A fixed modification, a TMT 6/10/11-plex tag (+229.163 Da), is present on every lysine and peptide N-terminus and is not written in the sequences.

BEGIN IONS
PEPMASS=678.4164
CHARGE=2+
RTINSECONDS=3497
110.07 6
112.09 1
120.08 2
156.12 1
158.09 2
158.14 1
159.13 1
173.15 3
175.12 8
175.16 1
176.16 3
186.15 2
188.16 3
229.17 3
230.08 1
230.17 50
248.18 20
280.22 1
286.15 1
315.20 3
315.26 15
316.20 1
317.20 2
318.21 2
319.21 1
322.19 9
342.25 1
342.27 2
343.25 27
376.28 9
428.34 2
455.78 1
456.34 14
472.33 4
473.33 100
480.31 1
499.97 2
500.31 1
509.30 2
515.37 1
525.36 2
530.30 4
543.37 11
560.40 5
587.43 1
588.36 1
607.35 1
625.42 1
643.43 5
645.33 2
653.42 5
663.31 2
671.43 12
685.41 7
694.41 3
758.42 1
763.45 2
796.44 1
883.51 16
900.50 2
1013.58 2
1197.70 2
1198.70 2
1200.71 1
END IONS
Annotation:
* 376.28 = y_1 +K
* 473.33 = y_2 +P
* 588.36 = y_3 +D
* 685.41 = y_4 +P
* 900.50 = y_6 +SQ
* 1013.58 = y_7 +I
* 343.25 = b_1 +I
* 456.34 = b_2 +I
* 543.37 = b_3 +S
* 671.43 = b_4 +Q
* 883.51 = b_6 +PD
* 796.44 = y_5-NH3
* 525.36 = b_3-H2O
* 653.42 = b_4-H2O
* 315.26 = a_1
* 428.34 = a_2
* 515.37 = a_3
* 643.43 = a_4
* 230.17 = intact tag
Ranked matches: {"IISQPDPK": "very high, 99%"}
Modified residues: only the fixed ones
Monoisotopic mass: 1354.8226 Da
Precursor mass error: -3.2 ppm
Explained intensity: 70%
Bonds covered: 7 of 7
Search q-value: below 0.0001
Source protein: Glycogen debranching enzyme (AGL, A8BQB4)
Location: 324-331
Organism: Equus caballus
Order not shown by the fragments: none

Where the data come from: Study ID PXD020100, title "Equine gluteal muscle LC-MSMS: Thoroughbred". In terms of species, the sample is from Equus caballus. Sample details: strain: Thoroughbred; material: gluteus medius muscle; mixed groups: 5 RER-susceptible and 5 control horses in one TMT11 multiplex. Digestion was done with trypsin. Acquisition was done on Q Exactive HF.